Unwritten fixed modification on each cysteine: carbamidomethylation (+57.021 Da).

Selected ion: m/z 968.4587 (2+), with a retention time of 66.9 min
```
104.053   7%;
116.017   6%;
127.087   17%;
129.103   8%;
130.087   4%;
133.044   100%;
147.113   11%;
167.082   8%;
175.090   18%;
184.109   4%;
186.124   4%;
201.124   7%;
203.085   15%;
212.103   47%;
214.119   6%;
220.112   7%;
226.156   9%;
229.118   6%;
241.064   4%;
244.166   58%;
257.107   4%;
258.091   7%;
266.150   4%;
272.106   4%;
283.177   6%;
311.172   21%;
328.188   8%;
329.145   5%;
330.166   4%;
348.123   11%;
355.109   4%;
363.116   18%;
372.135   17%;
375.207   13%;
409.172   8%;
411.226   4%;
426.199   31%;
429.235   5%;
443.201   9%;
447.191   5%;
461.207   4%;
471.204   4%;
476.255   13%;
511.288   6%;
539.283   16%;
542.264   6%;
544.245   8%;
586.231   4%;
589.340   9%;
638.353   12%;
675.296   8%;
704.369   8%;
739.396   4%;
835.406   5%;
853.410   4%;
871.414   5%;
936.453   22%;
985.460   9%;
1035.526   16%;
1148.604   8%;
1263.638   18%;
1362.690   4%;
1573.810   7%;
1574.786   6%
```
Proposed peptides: {"AMCPNVDLVTMDITMPK": 0.99}
PTMs: only the fixed ones | Monoisotopic mass: 1934.8974 Da | Precursor error: +2.8 ppm | Matched intensity: 69% | Backbone bonds with an ion: 13 of 16 | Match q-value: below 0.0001 | Protein: Chemotaxis protein CheY (cheY, A0A0B7GSC5) | Order not fixed by the main ion series: A1-M2, P4-V6
Assigned peaks: 104.05 Imm-M | 129.10 y1-H2O | 130.09 y1-NH3 | 133.04 Imm-C(cam) | 147.11 y1 | 175.09 a2 | 203.09 b2 | 226.16 y2-H2O | 244.17 y2 | 311.17 internal PNV | 328.19 internal VDL | 329.15 internal NVD | 330.17 internal DIT | 348.12 internal TMD | 363.12 b3 | 372.14 internal CPN | 375.21 y3 | 426.20 internal PNVD | 429.24 internal DLVT | 447.19 internal VTMD | 461.21 internal TMDI | 471.20 internal CPNV | 476.26 y4 | 539.28 internal PNVDL | 589.34 y5 | 638.35 internal PNVDLV | 704.37 y6 | 835.41 y7 | 936.45 y8 | 1035.53 y9 | 1148.60 y10 | 1263.64 y11 | 1573.81 y14

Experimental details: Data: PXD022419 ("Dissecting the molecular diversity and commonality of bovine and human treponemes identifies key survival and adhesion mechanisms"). Sample details: material: cell pellet. The proteins had been digested by trypsin. The peptides were measured on Q Exactive.